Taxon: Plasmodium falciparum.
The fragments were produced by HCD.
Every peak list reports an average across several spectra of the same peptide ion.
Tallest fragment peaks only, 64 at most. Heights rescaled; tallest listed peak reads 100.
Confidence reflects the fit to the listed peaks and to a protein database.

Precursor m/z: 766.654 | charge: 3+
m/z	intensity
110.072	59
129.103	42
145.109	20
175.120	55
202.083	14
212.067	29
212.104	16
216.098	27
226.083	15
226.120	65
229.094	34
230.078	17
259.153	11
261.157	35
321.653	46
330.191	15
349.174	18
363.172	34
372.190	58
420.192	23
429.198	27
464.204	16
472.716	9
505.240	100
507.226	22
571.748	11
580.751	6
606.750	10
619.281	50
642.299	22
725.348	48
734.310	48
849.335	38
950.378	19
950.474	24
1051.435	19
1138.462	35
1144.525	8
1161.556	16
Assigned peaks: 175.120 [y1] | 619.281 [y5] | 734.310 [y6] | 849.335 [y7] | 950.378 [y8] | 1051.435 [y9] | 1138.462 [y10] | 505.240 [b4] | 642.299 [b5] | 321.653 [b5^2] | 429.198 [b7^2] | 472.716 [b8^2] | 580.751 [b10^2] | 363.172 [b6-H2O^2] | 420.192 [b7-H2O^2] | 464.204 [b8-NH3^2] | 507.226 [b9-H2O^2] | 571.748 [b10-H2O^2] | 202.083 [internal-NS] | 216.098 [internal-TN] | 230.078 [internal-DN] | 110.072 [imm H] | 145.109 [intact tag]
Peptide: (+144.10)-SGTDHTNSSESTTDDNTNDR (confidence 0.98)
Modified residues: an iTRAQ 4-plex tag on the N-terminus
Elemental formula: C83[13C]3H136N29[15N]O44
Matched intensity: 62%
Cleavages seen: 11 of 19
Source protein: Reticulocyte-binding protein homolog 2a (RH2a, Q8IDX6)